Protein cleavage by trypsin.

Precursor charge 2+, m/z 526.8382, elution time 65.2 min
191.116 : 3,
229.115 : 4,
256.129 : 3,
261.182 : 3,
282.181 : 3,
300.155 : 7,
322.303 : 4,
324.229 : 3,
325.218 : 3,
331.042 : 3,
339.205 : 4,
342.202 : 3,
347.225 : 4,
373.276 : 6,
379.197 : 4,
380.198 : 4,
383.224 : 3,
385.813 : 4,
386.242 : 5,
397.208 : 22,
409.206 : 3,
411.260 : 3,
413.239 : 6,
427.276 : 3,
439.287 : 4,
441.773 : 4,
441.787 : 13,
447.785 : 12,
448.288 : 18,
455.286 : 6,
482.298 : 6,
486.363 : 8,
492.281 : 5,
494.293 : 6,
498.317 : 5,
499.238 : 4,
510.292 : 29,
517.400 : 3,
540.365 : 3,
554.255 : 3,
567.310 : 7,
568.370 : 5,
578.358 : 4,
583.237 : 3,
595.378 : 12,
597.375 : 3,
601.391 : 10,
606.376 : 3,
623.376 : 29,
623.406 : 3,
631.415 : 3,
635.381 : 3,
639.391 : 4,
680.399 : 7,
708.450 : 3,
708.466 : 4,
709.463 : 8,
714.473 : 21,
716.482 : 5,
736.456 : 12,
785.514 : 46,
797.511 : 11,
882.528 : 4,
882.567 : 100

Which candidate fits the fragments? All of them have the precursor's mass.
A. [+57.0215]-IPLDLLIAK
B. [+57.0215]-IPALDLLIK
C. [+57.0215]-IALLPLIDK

B. Compare the matched b and y ions: 3 for A, 10 for B and 2 for C.

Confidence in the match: 90%
Labelled peaks:
| m/z | ion |
|---|---|
| 882.567 | y(8) |
| 785.514 | y(7) |
| 510.292 | int(PALDL) |
| 623.376 | int(PALDLL) |
| 397.208 | int(PALD) |
| 714.473 | y(6) |
| 441.787 | y(8) 2+ |
| 601.391 | y(5) |
| 486.363 | y(4) |
| 680.399 | b(6) |
| 567.310 | b(5) |
| 300.155 | int(ALD) |
| 413.239 | int(ALDL) |
| 455.286 | int(LDLL) |
| 373.276 | y(3) |
| 339.205 | b(3) |
| 342.202 | int(LDL) |
| 282.181 | int(PAL) |